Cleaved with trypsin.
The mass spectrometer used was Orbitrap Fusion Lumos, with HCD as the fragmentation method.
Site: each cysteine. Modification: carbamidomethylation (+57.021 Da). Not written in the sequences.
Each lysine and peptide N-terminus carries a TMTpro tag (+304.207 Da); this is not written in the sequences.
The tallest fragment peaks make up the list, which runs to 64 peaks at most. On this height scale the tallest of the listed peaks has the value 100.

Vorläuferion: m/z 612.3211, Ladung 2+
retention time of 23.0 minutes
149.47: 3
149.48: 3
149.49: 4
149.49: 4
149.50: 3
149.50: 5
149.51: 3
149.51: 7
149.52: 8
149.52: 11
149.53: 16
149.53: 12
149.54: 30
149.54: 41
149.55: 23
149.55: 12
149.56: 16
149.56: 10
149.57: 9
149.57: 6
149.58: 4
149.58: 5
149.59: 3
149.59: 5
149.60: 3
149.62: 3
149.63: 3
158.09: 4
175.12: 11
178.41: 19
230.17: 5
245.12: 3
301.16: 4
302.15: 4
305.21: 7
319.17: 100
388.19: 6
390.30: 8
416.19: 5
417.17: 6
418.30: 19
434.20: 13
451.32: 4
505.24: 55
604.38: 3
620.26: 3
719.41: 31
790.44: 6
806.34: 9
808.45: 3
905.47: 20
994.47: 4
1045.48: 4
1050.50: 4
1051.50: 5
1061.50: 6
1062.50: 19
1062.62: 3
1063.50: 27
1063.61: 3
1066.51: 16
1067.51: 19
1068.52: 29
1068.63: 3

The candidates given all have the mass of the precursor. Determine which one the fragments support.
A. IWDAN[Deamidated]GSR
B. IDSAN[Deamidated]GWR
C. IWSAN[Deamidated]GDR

IWDAN[Deamidated]GSR (A). Matched b and y ion counts: 11 for A, 3 for B and 5 for C.

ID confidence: confident
Ion assignments: 175.12 (y1), 319.17 (y3), 434.20 (y4), 505.24 (y5), 620.26 (y6), 806.34 (y7), 418.30 (b1), 604.38 (b2), 719.41 (b3), 790.44 (b4), 905.47 (b5), 158.09 (y1-NH3), 245.12 (y2-NH3), 301.16 (y3-H2O), 302.15 (y3-NH3), 416.19 (y4-H2O), 417.17 (y4-NH3), 390.30 (a1), 305.21 (whole tag)